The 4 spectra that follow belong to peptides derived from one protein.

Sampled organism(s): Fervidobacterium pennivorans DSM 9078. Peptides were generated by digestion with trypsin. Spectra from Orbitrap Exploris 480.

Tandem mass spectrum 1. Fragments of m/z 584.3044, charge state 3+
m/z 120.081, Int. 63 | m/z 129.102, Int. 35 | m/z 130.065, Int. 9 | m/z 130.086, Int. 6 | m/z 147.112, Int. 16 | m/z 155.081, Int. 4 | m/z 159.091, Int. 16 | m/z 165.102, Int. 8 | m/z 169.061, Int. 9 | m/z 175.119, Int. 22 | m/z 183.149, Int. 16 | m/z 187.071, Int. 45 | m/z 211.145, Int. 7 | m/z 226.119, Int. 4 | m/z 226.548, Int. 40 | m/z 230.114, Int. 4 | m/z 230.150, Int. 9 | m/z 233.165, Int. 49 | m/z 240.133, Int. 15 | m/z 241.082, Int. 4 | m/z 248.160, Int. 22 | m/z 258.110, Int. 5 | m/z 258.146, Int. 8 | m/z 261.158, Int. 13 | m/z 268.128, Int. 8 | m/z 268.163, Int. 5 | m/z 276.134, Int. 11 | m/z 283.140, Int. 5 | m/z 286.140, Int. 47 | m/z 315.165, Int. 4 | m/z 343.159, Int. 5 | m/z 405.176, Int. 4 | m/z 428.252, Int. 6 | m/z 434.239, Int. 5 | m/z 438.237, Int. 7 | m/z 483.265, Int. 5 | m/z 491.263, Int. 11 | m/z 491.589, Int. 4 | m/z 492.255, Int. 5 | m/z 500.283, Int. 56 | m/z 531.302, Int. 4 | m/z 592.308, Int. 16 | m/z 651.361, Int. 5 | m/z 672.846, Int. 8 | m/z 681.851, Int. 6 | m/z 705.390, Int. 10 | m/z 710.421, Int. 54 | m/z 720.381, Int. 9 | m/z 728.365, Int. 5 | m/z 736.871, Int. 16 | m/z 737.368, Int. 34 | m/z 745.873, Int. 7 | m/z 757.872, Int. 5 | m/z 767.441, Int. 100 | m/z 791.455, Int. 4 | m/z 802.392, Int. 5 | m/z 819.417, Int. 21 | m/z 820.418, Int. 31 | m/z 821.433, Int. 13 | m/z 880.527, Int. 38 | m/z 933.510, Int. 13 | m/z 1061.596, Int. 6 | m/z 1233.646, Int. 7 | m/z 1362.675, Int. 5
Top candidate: IFQEGDKIDITGWTK (0.99)
Fragment matches:
y1 147.112
y2 248.160
y3 434.239
y4 491.263
y5 592.308
y6 705.390
y7 820.418
y8 933.510
y9 1061.596
y9^2 531.302
y11 1233.646
y12 1362.675
y12^2 681.851
y13^2 745.873
y14^2 819.417
b2 261.158
y1-18 129.102
y1-17 130.086
y2-18 230.150
y12-18^2 672.846
y13-18^2 736.871
y13-17^2 737.368
a2 233.165
internal-FQE 405.176
imm(F) 120.081
imm(W) 159.091

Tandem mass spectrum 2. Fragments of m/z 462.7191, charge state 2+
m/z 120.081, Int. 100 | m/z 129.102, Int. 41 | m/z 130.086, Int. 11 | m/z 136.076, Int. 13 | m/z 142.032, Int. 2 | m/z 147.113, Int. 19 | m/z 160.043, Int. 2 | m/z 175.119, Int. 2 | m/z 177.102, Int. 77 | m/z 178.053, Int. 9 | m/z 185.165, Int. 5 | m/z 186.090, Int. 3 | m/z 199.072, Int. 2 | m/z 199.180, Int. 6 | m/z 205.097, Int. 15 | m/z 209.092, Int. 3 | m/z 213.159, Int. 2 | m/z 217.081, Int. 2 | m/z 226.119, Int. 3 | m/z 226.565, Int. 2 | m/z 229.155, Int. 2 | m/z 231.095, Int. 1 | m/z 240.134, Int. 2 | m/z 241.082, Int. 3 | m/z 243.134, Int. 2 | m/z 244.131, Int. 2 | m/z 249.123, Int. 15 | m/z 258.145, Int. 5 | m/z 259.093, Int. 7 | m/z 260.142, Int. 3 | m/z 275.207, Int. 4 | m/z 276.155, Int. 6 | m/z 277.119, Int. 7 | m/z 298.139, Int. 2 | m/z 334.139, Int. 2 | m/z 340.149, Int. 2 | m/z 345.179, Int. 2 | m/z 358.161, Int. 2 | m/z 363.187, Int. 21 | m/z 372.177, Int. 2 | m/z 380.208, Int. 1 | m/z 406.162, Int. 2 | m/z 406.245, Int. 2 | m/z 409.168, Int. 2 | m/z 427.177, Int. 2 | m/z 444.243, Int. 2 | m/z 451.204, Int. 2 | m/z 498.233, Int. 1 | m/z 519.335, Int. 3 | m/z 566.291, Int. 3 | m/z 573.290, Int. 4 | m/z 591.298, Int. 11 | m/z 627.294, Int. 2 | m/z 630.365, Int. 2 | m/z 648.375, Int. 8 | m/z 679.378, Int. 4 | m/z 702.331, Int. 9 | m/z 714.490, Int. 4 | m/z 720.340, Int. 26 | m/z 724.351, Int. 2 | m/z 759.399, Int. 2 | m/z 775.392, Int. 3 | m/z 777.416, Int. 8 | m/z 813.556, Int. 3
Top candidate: GFEEVSEK (0.98)
Fragment matches:
y1 147.113
y2 276.155
y3 363.187
y5 591.298
y6 720.340
b2 205.097
b3 334.139
y1-18 129.102
y1-17 130.086
y2-18 258.145
y3-18 345.179
y4-18 444.243
y5-18 573.290
y6-18 702.331
a2 177.102
internal-SE-18 199.072
internal-SE 217.081
internal-EE-28 231.095
internal-EE-18 241.082
internal-FE-28 249.123
internal-EE 259.093
internal-FE 277.119
internal-EEV-18 340.149
internal-EEV 358.161
internal-FEE 406.162
imm(F) 120.081

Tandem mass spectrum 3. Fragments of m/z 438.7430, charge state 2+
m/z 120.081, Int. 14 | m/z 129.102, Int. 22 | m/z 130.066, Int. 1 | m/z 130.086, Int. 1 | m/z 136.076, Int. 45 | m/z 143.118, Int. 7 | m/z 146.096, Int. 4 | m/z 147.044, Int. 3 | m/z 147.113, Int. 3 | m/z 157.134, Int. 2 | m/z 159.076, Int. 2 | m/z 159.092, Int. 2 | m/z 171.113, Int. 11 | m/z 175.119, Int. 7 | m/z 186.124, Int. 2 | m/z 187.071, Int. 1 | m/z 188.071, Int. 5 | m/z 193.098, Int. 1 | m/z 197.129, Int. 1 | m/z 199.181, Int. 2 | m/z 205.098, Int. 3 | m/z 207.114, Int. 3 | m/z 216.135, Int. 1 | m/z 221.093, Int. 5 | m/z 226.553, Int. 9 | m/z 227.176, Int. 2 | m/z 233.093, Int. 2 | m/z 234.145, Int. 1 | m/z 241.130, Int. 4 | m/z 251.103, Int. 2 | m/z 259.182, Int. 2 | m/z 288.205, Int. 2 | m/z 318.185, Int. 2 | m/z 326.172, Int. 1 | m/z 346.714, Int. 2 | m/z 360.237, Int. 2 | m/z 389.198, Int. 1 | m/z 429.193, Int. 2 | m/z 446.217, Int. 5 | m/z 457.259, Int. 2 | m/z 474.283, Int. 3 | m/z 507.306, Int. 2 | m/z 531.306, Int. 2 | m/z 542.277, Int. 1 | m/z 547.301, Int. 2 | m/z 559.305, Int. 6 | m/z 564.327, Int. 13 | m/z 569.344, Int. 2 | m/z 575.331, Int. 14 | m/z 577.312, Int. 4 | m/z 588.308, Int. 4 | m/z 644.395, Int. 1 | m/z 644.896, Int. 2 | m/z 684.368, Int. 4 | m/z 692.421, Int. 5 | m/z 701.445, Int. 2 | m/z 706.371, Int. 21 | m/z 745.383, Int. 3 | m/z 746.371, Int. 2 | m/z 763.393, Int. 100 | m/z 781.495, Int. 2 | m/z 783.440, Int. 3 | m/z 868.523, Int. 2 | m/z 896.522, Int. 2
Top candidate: IGMTRLW (0.99)
Fragment matches:
y1 205.098
y2 318.185
y3 474.283
y4 575.331
y5 706.371
y6 763.393
b2 171.113
b5 559.305
y3-17 457.259
y6-18 745.383
y6-17 746.371
b5-17 542.277
a2 143.118
a5 531.306
internal-MTR 389.198
internal-GMTR 446.217
imm(W) 159.092

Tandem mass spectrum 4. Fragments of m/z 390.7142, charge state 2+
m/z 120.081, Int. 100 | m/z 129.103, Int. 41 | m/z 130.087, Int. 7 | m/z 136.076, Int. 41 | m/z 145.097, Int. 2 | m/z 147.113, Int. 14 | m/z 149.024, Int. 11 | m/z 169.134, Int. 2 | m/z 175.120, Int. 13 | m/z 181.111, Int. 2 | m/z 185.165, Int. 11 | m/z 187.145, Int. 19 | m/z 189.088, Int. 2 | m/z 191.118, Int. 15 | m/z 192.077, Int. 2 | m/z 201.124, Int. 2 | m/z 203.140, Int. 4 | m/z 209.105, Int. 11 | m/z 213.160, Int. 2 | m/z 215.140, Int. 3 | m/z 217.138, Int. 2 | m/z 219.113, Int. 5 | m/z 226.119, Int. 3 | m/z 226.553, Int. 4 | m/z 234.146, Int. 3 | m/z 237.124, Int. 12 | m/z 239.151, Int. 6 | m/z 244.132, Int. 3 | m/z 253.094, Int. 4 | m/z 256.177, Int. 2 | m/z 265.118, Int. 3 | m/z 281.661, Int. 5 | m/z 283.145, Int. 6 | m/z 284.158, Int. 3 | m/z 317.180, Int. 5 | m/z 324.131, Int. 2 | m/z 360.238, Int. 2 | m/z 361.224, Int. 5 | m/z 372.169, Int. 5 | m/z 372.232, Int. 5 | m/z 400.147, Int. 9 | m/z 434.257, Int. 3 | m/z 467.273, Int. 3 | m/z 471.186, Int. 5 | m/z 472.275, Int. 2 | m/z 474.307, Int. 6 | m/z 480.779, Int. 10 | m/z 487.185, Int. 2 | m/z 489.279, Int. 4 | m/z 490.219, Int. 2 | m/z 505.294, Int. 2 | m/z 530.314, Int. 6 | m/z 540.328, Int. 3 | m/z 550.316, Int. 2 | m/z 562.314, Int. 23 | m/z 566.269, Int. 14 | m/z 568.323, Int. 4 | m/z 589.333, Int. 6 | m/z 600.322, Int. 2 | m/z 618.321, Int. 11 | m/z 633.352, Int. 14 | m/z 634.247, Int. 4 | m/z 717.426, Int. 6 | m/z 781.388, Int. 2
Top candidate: FAGAMKR (0.98)
Fragment matches:
y1 175.120
y3 434.257
y4 505.294
y5 562.314
y5^2 281.661
y6 633.352
y6^2 317.180
b2 219.113
a2 191.118
imm(F) 120.081

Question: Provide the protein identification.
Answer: Large ribosomal subunit protein uL3 (rplC, H9UD97).

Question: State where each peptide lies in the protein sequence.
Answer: IGMTRLW (10-16), GFEEVSEK (51-58), IFQEGDKIDITGWTK (100-114), FAGAMKR (118-124).

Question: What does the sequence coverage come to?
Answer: covered=37; length=210 residues; coverage=18%